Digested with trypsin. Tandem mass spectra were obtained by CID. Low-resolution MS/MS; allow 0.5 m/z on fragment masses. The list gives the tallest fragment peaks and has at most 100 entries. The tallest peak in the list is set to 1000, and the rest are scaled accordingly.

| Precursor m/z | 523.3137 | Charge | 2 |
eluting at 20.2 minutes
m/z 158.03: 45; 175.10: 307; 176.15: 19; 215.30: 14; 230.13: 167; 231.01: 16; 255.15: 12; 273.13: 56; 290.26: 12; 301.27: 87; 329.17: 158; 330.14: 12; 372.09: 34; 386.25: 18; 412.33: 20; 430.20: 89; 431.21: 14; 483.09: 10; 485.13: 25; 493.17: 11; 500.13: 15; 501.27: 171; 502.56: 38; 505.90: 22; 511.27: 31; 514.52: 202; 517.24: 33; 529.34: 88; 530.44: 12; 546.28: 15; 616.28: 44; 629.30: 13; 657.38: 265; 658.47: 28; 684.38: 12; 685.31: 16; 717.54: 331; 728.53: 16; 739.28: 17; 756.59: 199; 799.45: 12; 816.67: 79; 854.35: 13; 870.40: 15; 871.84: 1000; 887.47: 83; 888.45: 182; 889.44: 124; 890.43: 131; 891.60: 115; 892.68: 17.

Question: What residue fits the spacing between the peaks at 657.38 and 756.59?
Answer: Measured gap 99.21 versus residue mass 99.07: a match to valine (V).

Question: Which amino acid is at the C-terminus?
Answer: Arginine (R).

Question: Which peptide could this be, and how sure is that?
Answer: {"(tmt)-VTVQVDR": "99%"}

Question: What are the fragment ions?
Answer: 158.03 y(1)-NH3; 175.10 y(1); 273.13 y(2)-NH3; 301.27 a(1); 329.17 b(1); 372.09 y(3)-NH3; 430.20 b(2); 431.21 b(2) M+1; 501.27 a(3); 511.27 b(3)-H2O; 514.52 precursor-H2O++; 517.24 y(4); 529.34 b(3); 530.44 b(3) M+1; 616.28 y(5); 657.38 b(4); 658.47 b(4) M+1; 717.54 y(6); 756.59 b(5)